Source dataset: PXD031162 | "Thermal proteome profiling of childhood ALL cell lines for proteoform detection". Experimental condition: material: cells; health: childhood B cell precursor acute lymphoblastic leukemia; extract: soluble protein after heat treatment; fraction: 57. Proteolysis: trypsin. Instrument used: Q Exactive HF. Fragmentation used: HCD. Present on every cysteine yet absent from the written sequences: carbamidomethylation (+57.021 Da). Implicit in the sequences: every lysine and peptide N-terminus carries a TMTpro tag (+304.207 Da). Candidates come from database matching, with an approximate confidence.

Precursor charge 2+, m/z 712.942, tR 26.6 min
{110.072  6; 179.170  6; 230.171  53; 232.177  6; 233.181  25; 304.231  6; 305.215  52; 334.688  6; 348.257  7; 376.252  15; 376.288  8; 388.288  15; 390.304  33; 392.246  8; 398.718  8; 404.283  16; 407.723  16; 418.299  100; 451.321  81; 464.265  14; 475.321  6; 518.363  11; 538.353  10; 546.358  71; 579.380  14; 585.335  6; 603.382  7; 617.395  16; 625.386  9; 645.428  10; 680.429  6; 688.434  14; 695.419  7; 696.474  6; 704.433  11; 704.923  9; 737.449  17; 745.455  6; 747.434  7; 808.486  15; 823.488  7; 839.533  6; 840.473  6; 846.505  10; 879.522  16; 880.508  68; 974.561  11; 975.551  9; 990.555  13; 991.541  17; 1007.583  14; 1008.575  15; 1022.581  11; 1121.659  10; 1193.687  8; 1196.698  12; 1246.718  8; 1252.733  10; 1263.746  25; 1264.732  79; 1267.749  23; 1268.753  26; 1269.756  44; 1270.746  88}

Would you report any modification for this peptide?
None to report.

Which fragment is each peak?
b1 at 418.299, y1 at 451.321, b2 at 546.358, cleaved tag at 305.215, a1 at 390.304, y4 at 737.449, b3 at 617.395, y6 at 879.522, y5 at 808.486, y7 at 1007.583, b4 at 688.434, y2 at 579.380, y7-17 at 990.555, prec-17^2+ at 704.433, a2 at 518.363, b7 at 974.561, b6 at 846.505, y3 at 680.429, b5 at 745.455

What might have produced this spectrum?
IQAAGTQK
Reliability: 99%

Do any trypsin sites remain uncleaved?
No missed cleavages.

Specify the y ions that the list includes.
y1, y2, y3, y4, y5, y6 and y7.